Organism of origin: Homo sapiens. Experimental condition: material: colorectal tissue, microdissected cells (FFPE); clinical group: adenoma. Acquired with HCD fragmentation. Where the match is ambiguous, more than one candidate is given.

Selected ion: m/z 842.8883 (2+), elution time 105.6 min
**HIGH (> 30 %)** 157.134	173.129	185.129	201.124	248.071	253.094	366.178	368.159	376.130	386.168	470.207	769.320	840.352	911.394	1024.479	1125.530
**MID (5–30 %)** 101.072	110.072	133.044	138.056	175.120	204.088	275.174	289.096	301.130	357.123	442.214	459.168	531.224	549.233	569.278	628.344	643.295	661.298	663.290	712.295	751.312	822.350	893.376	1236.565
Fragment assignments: 101.072 = immonium Q | 110.072 = immonium H | 133.044 = immonium C(cam) | 157.134 = a2 | 173.129 = internal LS-CO | 185.129 = b2 | 201.124 = internal LS | 248.071 = internal SC[Carbamidomethyl] | 289.096 = internal C[Carbamidomethyl]Q | 301.130 = internal YH | 368.159 = y3-H2O | 376.130 = internal SC[Carbamidomethyl]Q | 386.168 = y3 | 531.224 = y4-H2O | 549.233 = y4 | 643.295 = b6-H2O | 661.298 = b6 | 712.295 = y5 | 751.312 = y6-H2O | 769.320 = y6 | 822.350 = y7-H2O | 840.352 = y7 | 893.376 = y8-H2O | 911.394 = y8 | 1024.479 = y9 | 1125.530 = y10 | 1236.565 = y11-NH3
Top hit: ALSC[Carbamidomethyl]QTLAAGYYHTE
Confidence: 99%
Modified residues: carbamidomethylation on C4 | Theoretical neutral mass: 1683.7563 Da | Precursor mass error: +3.4 ppm | Share of listed intensity explained: 78% | Species: Homo sapiens | Residues the ladder does not order: A1-L2, S3-Q5, H13-E15